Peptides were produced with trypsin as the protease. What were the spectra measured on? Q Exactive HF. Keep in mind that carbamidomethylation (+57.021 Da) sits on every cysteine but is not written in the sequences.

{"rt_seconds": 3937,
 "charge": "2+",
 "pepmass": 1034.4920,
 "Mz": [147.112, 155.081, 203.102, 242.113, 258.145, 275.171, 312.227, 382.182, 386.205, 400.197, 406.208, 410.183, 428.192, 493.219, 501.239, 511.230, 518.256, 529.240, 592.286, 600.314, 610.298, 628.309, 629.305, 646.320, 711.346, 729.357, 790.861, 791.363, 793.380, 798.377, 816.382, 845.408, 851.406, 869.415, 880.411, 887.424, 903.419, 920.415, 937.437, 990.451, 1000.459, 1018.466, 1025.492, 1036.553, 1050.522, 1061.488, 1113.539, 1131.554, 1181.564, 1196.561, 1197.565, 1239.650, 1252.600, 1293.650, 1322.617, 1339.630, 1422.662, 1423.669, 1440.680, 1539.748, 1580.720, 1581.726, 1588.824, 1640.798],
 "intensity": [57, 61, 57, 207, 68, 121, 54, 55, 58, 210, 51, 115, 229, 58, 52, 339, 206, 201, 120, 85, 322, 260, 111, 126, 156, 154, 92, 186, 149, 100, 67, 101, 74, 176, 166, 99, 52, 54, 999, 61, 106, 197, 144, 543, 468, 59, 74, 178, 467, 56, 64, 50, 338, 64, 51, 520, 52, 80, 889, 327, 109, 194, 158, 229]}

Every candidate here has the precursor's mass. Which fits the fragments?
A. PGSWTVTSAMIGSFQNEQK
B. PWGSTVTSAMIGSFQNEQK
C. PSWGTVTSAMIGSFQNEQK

It is A, PGSWTVTSAMIGSFQNEQK. How many b and y ions match? 25 for A, 23 for B and 23 for C.

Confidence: 0.99
Ion assignments:
mz,ion
147.11,y1
155.08,b2
242.11,b3
258.15,y2-NH3
275.17,y2
386.21,y3-H2O
400.20,a4
410.18,b4-H2O
428.19,b4
511.23,b5-H2O
518.26,y4
529.24,b5
600.31,a6
610.30,b6-H2O
628.31,b6
646.32,y5
711.35,b7-H2O
729.36,b7
793.38,y6
798.38,b8-H2O
816.38,b8
869.42,b9-H2O
880.41,y7
887.42,b9
920.42,y8-NH3
937.44,y8
1000.46,b10-H2O
1018.47,b10
1025.49,parent-H2O²⁺
1050.52,y9
1113.54,b11-H2O
1131.55,b11
1181.56,y10
1252.60,y11
1339.63,y12
1422.66,b14
1423.67,b14 M+1
1440.68,y13
1539.75,y14
1640.80,y15